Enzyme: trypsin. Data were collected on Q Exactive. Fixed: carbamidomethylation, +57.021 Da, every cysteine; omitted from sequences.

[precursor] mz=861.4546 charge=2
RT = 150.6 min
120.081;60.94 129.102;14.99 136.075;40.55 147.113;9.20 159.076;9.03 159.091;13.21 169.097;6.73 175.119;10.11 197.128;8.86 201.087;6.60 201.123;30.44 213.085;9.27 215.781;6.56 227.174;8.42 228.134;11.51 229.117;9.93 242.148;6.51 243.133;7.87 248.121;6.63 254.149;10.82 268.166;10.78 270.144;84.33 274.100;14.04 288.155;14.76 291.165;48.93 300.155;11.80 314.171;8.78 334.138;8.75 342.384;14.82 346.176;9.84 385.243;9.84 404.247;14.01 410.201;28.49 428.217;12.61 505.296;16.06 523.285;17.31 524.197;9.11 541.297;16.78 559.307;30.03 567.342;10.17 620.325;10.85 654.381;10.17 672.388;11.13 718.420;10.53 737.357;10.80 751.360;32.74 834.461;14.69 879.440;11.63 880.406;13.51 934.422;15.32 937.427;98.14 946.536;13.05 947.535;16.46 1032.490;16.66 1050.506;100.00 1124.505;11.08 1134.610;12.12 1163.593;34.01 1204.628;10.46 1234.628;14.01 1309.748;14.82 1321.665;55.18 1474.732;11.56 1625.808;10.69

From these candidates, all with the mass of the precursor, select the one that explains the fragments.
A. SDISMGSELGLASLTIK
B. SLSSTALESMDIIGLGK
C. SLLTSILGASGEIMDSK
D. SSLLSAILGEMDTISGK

It's D: SSLLSAILGEMDTISGK.

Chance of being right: 0.99
Annotated peaks:
  147.113 y1
  291.165 y3
  404.247 y4
  505.296 y5
  620.325 y6
  751.360 y7
  880.406 y8
  937.427 y9
  1050.506 y10
  1163.593 y11
  1234.628 y12
  1321.665 y13
  288.155 b3
  559.307 b6
  672.388 b7
  129.102 y1-H2O
  1032.490 y10-H2O
  270.144 b3-H2O
  541.297 b6-H2O
  654.381 b7-H2O
  159.076 internal-SA
  201.123 internal-SL
  227.174 internal-LL
  300.155 internal-LGE
  385.243 internal-LLSA